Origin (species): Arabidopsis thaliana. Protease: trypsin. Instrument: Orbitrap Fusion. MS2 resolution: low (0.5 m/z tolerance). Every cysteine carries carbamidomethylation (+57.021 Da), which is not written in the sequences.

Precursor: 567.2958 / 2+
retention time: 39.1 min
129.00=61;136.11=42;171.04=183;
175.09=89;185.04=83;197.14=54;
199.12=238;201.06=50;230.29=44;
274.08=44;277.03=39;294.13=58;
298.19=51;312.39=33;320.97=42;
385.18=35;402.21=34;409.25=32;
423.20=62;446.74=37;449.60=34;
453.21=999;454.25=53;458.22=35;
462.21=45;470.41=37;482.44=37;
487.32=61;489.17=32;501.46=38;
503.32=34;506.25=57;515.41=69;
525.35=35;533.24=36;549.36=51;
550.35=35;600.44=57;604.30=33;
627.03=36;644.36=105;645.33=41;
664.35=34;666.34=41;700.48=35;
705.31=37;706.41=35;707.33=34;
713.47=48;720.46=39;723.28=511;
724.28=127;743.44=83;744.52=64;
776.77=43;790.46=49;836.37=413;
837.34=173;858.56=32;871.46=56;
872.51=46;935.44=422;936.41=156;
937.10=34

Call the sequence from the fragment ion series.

Charge 2+ and m/z 567.2958 put the neutral mass of the precursor at 1132.577 Da.

The y series goes from the C-terminus, and its starting value is water plus a proton (19.018):
y1 175.09: +156.07 = R
y? 506.25: +331.16 = an unresolved gap
y? 666.34: +160.09 = C(+57.02)
y? 723.28: +56.94 = G
y? 836.37: +113.09 = L/I
y? 935.44: +99.07 = V
Subtract the last y ion from the whole peptide (MH+): 198.14 = a gap (could be P + T, or V + V, in either order)

b ladder as read from the N-terminus, with a proton (1.007) as the base:
b2 199.12: +198.11 = a gap (could be P + T, or V + V, in either order)
b3 298.19: +99.07 = V

The steps fix <198.11>VLGC<331.16>R, where a mass stands for residues that they leave open. Mass does not tell L from I, so L stands for either.

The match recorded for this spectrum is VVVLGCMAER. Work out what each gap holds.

Gap 198.11 -> VV (198.137)
Gap 331.16 -> MAE (331.120)
The peptide's calculated mass is 1132.573 Da.

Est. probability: 99%
Fragment matches:
171.04 → a2
175.09 → y1
199.12 → b2
298.19 → b3
489.17 → y4-NH3
506.25 → y4
666.34 → y5
705.31 → y6-H2O
723.28 → y6
724.28 → y6 isotope
836.37 → y7
837.34 → y7 isotope
935.44 → y8
936.41 → y8 isotope